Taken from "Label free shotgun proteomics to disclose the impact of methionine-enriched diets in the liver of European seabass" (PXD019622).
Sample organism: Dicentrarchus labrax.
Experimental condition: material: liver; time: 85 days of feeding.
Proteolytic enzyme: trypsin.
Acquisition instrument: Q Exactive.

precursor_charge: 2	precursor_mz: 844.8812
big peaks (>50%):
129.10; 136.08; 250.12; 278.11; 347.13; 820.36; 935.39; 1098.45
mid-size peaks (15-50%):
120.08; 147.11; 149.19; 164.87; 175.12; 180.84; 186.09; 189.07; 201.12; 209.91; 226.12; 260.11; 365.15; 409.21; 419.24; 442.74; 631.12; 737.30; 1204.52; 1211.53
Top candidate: NYSILYDSPC(cam)VSDR [confident, 99%]
Modified residues: carbamidomethylation on C10 | Calculated monoisotopic mass: 1687.7512 Da | Backbone bonds with an ion: 7 of 13 | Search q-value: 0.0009 | Organism: Dicentrarchus labrax | Observed mass: 1687.748 Da | Order taken from the database: N1-Y2, S8-D13
Explained peaks:
ion	m/z
Imm-Y	136.08
y1	175.12
int(SI)	201.12
a2	250.12
b2-H2O	260.11
b2	278.11
b3-H2O	347.13
b3	365.15
y7	820.36
y8	935.39
y9	1098.45
y10	1211.53